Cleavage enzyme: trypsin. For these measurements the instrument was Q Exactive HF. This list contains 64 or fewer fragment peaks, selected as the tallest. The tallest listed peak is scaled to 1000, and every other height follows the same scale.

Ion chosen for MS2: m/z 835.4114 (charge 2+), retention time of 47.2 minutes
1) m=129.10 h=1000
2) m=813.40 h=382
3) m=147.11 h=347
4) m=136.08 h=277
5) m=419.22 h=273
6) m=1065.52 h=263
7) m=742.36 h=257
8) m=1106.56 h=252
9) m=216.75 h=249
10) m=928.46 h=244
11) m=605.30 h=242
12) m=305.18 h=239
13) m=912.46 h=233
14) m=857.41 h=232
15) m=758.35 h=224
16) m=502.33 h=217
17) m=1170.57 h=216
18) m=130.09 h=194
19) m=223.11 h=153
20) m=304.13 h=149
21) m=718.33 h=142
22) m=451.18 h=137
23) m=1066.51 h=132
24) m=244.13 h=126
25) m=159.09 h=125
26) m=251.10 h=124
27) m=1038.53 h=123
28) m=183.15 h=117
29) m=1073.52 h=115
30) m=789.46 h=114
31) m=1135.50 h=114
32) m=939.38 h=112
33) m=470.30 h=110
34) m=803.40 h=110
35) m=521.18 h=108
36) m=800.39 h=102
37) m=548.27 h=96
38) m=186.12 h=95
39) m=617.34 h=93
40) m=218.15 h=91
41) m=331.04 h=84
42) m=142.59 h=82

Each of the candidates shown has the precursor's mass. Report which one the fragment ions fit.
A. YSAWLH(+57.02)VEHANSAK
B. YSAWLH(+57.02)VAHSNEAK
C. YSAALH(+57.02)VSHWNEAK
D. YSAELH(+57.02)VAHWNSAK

Best fit: D

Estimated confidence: 90%
Annotation:
- y(1)-H2O, 129.10
- y(7), 813.40
- y(1), 147.11
- imm Y, 136.08
- y(4), 419.22
- b(9), 1065.52
- y(6), 742.36
- y(9), 1106.56
- b(8), 928.46
- y(5), 605.30
- y(3), 305.18
- y(8), 912.46
- b(7), 857.41
- b(6), 758.35
- y(1)-NH3, 130.09
- a(2), 223.11
- b(3)-H2O, 304.13
- b(12)-NH3++, 718.33
- b(4), 451.18
- imm W, 159.09
- b(2), 251.10
- y(2), 218.15